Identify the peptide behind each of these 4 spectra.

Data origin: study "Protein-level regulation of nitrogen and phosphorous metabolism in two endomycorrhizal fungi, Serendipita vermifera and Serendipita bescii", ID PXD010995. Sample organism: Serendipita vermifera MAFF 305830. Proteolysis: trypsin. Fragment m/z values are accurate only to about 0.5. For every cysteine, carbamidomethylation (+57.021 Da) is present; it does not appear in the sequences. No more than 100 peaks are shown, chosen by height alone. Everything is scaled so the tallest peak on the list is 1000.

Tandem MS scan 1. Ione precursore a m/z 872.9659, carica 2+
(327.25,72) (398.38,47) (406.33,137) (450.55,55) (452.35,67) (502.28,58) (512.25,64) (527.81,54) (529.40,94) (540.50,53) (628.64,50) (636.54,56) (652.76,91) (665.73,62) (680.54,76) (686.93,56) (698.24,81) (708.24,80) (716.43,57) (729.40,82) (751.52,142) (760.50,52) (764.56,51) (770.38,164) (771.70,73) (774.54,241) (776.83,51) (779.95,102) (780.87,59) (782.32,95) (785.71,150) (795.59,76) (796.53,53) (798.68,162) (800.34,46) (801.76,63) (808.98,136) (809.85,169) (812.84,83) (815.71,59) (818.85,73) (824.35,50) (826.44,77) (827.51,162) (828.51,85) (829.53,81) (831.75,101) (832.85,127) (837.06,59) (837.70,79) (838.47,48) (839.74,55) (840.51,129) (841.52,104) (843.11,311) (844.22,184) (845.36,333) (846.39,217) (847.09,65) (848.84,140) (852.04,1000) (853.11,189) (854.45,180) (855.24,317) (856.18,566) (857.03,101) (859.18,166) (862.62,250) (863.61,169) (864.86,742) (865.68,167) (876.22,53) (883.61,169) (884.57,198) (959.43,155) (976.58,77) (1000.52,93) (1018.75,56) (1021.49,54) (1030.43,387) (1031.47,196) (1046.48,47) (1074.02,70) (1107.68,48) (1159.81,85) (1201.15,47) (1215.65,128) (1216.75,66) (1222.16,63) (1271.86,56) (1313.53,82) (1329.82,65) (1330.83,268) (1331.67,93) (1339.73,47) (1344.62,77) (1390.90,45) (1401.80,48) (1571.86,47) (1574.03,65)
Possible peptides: {"SASVANGQFPGPLLSATK": 0.90}
Matched intensity: 27%
Fragment ions: [(327.25, "b4-H2O"), (398.38, "b5-H2O"), (406.33, "y4"), (512.25, "b6-H2O"), (698.24, "b8-NH3"), (729.40, "y7"), (845.36, "b9-NH3"), (846.39, "b9-NH3 13C"), (862.62, "b9"), (863.61, "b9 13C"), (864.86, "parent-NH3++"), (883.61, "y9"), (959.43, "b10"), (1030.43, "y10"), (1031.47, "y10 13C"), (1215.65, "y12"), (1216.75, "y12 13C"), (1329.82, "y13"), (1339.73, "b14")]

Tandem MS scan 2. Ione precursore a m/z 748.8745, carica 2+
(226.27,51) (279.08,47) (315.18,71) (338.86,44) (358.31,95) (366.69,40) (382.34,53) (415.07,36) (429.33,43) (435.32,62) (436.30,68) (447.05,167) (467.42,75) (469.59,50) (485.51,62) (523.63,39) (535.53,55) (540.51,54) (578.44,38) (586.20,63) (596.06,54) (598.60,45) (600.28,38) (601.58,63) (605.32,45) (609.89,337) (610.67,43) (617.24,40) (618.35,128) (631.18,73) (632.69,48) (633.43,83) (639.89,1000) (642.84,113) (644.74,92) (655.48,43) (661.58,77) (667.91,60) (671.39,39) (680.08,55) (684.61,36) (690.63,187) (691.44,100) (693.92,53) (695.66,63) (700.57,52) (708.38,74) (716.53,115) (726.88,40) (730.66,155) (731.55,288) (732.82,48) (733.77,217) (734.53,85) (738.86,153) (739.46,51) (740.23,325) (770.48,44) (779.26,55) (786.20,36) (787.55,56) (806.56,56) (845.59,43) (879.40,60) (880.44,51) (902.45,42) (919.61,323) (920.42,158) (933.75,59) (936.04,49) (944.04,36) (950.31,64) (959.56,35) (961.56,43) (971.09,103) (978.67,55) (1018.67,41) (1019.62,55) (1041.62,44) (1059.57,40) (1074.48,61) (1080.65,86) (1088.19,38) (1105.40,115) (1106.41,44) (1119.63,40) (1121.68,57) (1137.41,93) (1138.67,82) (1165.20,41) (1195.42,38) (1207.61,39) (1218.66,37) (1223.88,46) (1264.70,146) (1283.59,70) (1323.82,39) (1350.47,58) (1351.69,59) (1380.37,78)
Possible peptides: {"YDISVWDTNKQK": 0.99}
Matched intensity: 22%
Fragment ions: [(279.08, "b2"), (358.31, "y6-H2O++"), (578.44, "b5"), (609.89, "y10++"), (618.35, "y5"), (716.53, "y6-NH3"), (740.23, "parent-H2O++"), (879.40, "b7"), (902.45, "y7-NH3"), (919.61, "y7"), (920.42, "y7 13C"), (1018.67, "y8"), (1105.40, "y9"), (1106.41, "y9 13C"), (1218.66, "y10")]

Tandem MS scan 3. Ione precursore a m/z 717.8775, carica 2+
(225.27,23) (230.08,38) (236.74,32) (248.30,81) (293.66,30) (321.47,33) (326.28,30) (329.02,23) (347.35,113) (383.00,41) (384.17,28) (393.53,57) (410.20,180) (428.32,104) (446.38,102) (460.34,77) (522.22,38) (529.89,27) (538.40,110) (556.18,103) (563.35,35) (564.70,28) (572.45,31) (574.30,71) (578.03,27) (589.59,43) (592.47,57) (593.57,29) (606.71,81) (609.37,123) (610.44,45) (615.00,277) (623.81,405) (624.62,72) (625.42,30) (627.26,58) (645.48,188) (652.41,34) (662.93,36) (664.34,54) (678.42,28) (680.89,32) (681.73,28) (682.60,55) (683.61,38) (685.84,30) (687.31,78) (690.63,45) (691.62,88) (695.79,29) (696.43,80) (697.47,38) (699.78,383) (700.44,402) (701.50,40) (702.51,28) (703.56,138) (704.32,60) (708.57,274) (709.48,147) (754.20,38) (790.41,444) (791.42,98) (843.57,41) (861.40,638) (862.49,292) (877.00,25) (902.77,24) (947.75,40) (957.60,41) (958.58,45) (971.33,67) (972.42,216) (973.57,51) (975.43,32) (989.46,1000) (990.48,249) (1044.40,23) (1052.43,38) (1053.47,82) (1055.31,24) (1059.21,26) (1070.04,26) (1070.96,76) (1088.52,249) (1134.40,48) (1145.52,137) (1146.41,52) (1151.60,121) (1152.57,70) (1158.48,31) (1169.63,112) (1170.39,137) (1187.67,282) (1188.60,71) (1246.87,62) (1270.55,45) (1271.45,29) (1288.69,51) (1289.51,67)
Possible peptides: {"STTGVQASNELVTK": 0.99}
Matched intensity: 56%
Fragment ions: [(248.30, "y2"), (347.35, "y3 or b4"), (428.32, "b5-H2O"), (446.38, "b5"), (460.34, "y4"), (556.18, "b6-H2O"), (574.30, "b6"), (615.00, "y12-H2O++"), (623.81, "y12++"), (627.26, "b7-H2O"), (645.48, "b7"), (703.56, "y6"), (790.41, "y7"), (791.42, "y7 13C"), (861.40, "y8"), (862.49, "y8 13C"), (972.42, "y9-NH3"), (973.57, "y9-NH3 13C"), (975.43, "b10"), (989.46, "y9"), (990.48, "y9 13C"), (1088.52, "b11 or y10"), (1145.52, "y11"), (1146.41, "y11 13C"), (1169.63, "b12-H2O"), (1187.67, "b12"), (1188.60, "b12 13C"), (1270.55, "b13-H2O"), (1271.45, "b13-H2O 13C"), (1288.69, "b13")]

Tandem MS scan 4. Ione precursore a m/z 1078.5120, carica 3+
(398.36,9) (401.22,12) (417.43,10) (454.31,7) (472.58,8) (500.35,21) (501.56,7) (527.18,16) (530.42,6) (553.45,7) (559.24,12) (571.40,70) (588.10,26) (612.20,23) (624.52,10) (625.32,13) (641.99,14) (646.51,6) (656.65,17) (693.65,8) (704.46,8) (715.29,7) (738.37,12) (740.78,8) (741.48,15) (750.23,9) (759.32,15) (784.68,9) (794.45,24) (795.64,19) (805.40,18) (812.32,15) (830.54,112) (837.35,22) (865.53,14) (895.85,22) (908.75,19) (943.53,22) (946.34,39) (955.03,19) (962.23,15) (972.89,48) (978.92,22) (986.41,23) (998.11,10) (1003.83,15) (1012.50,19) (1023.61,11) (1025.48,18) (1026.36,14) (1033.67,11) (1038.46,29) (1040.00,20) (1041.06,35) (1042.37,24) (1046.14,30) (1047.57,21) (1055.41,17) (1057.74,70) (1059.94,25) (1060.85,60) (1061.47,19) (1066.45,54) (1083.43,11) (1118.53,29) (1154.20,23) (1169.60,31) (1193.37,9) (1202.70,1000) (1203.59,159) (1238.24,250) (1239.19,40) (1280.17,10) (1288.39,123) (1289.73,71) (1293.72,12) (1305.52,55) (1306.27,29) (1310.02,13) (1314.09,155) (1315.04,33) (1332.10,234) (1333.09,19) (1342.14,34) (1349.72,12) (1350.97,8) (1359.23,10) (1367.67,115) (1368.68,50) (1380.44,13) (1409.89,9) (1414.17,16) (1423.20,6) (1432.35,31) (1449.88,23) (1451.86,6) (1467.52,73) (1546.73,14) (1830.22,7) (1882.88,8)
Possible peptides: {"VAEAEASTAPAAEEASTTAATEETKTAEEPAAK": 0.90}
Matched intensity: 50%
Fragment ions: [(500.35, "b5"), (571.40, "b6"), (588.10, "y11++"), (830.54, "b9"), (978.92, "y30+++"), (1118.53, "y22++"), (1154.20, "y23++"), (1202.70, "y24++"), (1238.24, "y25++"), (1288.39, "y26++"), (1332.10, "y27++"), (1367.67, "y28++"), (1432.35, "y29++")]